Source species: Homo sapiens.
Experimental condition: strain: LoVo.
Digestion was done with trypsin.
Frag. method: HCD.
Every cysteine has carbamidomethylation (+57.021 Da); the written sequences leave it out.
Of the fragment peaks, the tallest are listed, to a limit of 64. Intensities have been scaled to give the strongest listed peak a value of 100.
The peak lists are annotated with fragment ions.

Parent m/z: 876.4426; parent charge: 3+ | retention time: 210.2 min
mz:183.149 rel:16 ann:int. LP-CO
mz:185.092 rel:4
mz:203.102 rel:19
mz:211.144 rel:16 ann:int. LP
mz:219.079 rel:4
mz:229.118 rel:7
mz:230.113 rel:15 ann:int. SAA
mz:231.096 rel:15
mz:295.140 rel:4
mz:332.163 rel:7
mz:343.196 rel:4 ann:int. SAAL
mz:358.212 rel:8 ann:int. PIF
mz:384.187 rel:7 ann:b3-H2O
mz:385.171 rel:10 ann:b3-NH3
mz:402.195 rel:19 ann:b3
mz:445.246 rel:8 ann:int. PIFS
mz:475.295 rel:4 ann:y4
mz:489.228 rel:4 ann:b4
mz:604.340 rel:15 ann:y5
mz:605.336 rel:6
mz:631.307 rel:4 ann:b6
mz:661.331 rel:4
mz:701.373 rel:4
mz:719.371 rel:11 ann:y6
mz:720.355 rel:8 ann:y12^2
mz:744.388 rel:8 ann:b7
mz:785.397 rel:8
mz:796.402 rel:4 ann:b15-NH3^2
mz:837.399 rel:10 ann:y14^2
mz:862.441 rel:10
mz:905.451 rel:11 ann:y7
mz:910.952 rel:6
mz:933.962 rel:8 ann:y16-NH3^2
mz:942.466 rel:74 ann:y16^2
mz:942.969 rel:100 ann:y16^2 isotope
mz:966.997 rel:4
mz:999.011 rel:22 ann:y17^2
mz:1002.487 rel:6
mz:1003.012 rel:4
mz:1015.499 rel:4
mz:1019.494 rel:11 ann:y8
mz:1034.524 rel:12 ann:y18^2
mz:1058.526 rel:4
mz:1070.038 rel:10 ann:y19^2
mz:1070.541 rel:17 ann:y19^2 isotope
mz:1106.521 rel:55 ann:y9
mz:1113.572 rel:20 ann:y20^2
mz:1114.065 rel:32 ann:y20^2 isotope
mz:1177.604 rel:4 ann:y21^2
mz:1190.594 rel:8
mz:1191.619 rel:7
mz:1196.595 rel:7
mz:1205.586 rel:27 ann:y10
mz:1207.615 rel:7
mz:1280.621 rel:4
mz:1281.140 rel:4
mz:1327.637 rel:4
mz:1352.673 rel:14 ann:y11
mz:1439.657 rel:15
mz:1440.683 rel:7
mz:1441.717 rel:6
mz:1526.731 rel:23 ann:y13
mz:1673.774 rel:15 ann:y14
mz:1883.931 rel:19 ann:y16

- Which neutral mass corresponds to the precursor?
  2626.306 Da = 3 × (m/z − 1.00728).

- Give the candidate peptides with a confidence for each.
  1) (carb)-TEKSAALPIFSSFVSNWDEATKR, secure

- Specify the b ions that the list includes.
  b3, b4, b6 and b7.